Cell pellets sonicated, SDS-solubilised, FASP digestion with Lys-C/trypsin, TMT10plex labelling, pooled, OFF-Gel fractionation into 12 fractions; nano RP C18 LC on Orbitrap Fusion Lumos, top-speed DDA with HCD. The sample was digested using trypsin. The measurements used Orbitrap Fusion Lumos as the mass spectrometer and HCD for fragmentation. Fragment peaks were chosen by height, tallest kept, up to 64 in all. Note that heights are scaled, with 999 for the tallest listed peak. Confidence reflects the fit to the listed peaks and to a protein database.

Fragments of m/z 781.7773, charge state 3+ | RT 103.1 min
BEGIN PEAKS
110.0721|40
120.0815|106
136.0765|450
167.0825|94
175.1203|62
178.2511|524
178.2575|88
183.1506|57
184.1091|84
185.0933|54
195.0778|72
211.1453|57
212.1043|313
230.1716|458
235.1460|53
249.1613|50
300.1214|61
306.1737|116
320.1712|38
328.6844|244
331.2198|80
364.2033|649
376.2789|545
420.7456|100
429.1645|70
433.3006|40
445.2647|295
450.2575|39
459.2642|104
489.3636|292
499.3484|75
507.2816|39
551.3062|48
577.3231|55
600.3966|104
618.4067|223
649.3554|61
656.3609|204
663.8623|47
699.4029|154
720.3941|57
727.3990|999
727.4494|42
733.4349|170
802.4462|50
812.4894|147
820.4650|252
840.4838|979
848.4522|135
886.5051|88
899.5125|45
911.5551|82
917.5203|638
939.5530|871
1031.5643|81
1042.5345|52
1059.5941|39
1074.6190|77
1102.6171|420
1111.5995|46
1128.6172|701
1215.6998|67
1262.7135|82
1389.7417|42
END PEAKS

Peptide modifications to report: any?
Yes, the peptide is modified: a TMT 6/10/11-plex tag on the N-terminus and a TMT 6/10/11-plex tag on K17.

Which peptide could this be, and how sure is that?
(tmt)-TNPNALVYIPNPSDELK(tmt), very high

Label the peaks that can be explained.
b5 727.40 | b6 840.48 | b7 939.55 | y8 1128.62 | y6 917.52 | y1 376.28 | whole tag 230.17 | imm Y 136.08 | b8 1102.62 | int. NP 212.10 | b2 445.26 | y2 489.36 | y5 820.47 | y3 618.41 | b4 656.36 | y4 733.43 | a5 699.40 | a6 812.49 | y3-H2O 600.40 | y6++ 459.26 | int. PS-H2O 167.08 | int. NP-CO 184.11 | a7 911.56 | y7 1031.56 | b1 331.22 | a8 1074.62 | int. PSDE 429.16 | b9 1215.70 | int. PSD 300.12 | int. IP-CO 183.15 | int. IP 211.15 | int. PS 185.09 | y8-NH3 1111.60 | y6-H2O 899.51 | y7-H2O++ 507.28 | y6-H2O++ 450.26

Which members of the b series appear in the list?
b1, b2, b4, b5, b6, b7, b8 and b9.

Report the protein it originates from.
DUF4116 domain-containing protein (Dhaf_2043, B8FRU2), residues 12 to 28.

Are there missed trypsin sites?
Missed sites: 0.